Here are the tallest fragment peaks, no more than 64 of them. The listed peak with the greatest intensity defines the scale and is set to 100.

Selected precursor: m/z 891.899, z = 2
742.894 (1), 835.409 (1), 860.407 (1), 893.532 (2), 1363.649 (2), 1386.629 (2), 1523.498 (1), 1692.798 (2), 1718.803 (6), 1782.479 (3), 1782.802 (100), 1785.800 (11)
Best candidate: LQDEIQNM(diox)KEEM(ox)AR [less likely]
Neutral mass: 1781.783 Da
Peak annotations: 1782.802 = parent

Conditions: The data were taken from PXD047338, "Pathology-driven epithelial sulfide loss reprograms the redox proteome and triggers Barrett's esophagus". The sample was taken from Homo sapiens. Conditions of this sample: material: esophageal biopsy. Proteins were digested with trypsin. The instrument in this experiment was timsTOF Pro 2.